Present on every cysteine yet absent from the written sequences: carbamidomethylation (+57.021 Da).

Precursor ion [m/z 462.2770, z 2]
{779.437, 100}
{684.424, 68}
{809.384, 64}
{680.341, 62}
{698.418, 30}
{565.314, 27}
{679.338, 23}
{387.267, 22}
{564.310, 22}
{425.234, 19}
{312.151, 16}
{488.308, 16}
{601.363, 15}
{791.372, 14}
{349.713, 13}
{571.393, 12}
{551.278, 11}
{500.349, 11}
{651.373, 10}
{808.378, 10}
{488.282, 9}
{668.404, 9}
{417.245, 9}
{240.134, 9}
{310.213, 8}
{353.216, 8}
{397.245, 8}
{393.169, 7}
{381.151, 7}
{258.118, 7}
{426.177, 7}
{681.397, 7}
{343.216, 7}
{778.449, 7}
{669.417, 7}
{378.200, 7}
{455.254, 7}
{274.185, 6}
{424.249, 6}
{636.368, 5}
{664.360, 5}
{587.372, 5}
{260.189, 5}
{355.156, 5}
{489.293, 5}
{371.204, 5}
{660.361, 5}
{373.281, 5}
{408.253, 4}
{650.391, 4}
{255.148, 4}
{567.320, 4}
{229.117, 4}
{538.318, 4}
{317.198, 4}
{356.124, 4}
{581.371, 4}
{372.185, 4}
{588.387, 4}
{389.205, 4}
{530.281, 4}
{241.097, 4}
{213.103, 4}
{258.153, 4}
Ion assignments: 373.281 (y3 +LLK) | 488.308 (y4 +D) | 587.372 (y5 +V) | 684.424 (y6 +P) | 240.134 (b2 +(-17.03)-QK) | 551.278 (b5 +PVD) | 664.360 (b6 +L) | 636.368 (a6)
Match: (-17.03)-QKPVDLLK (fairly confident, 90%)
PTMs: cyclisation to pyroglutamate on the N-terminus; Monoisotopic mass: 922.5488 Da; Precursor error: -10.1 ppm; Bond coverage: 5 of 7; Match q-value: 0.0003; Species: Homo sapiens; Observed mass: 922.539 Da
Further peaks fit a co-eluting peptide: IEDFLER/2 at m/z 461.23, with 417.245 (y3) | 564.310 (y4) | 679.338 (y5) | 808.378 (y6)

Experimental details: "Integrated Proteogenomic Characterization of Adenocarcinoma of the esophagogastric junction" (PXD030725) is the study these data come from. The origin of the sample is Homo sapiens. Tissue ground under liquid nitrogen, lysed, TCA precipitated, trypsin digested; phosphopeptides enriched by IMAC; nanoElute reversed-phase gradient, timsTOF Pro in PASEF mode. Sample conditions: material: esophagogastric junction tissue. Peptides were produced with trypsin as the protease.